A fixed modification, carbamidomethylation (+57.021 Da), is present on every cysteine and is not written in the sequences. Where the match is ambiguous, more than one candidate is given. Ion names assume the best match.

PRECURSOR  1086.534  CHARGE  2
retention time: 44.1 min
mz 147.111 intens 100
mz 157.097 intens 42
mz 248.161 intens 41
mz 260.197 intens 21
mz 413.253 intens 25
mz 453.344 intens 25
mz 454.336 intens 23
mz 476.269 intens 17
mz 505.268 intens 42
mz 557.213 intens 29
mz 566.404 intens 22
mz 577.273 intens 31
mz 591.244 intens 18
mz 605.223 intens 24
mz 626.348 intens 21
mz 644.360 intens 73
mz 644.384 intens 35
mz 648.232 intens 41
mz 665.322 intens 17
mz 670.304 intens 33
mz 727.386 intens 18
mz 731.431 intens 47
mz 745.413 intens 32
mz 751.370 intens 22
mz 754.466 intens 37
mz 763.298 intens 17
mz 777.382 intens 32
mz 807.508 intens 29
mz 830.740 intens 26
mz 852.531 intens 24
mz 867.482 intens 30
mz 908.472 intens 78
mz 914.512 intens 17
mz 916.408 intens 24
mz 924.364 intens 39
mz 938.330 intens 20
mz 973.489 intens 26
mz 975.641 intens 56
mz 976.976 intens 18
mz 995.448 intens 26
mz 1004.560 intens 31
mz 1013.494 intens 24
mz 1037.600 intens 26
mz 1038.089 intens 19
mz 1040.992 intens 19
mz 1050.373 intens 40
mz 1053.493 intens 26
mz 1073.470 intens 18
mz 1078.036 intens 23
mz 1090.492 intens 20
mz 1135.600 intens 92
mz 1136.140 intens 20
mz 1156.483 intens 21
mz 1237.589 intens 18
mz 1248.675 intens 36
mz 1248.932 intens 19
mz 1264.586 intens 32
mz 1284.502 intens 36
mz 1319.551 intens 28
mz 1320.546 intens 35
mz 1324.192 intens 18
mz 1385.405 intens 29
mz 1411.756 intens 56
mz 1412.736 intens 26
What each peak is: y1 at 147.111, b1 at 157.097, y2 at 248.161, y4 at 476.269, y6-H2O at 626.348, y6 at 644.360, b5 at 648.232, y7-H2O at 727.386, y7 at 745.413, y8 at 908.472, b7 at 924.364, parent-NH3++ at 1078.036, y10 at 1135.600, y11 at 1248.675, b10 at 1264.586, y12 at 1411.756
Leading candidate: (carb)-LSEDCLYLNIYTPADLTK [80%]

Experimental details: organism=Homo sapiens. Recorded for this sample: strain: HepaRG; material: differentiated HepaRG cells. Proteolytic enzyme: trypsin. For these measurements the instrument was 6550 iFunnel Q-TOF LC/MS.